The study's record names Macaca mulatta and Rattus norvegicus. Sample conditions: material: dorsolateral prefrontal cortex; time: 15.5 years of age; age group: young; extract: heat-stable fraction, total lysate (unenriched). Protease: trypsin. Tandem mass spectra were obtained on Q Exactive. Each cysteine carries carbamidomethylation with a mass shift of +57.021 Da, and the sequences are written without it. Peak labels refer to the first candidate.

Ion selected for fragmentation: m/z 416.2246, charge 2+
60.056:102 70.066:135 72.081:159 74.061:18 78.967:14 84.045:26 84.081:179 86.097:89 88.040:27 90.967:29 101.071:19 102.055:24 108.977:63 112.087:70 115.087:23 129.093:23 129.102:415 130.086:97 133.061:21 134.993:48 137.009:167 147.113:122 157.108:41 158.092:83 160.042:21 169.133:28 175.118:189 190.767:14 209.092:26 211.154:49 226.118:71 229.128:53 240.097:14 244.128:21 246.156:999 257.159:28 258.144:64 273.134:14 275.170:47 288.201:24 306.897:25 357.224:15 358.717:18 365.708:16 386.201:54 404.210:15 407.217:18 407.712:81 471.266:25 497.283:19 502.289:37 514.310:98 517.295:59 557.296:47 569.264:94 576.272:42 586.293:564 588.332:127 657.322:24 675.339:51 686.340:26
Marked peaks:
y1: 175.118
y2: 246.156
y5: 576.272
y6: 675.339
b3: 357.224
b4: 471.266
b5: 586.293
y1-H2O: 157.108
y1-NH3: 158.092
y2-NH3: 229.128
b5-NH3: 569.264
parent-H2O^2: 407.217
parent-NH3^2: 407.712
imm. V: 72.081
imm. T: 74.061
imm. D: 88.040
imm. R-NH3: 112.087
Candidate: RVTNDAR
Confidence: 99%
Could also be: none close
PTMs: none | Theoretical neutral mass: 830.4359 Da | Precursor error: -1.5 ppm | Cleavages seen: 6 of 6 | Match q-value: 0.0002 | Observed mass: 830.435 Da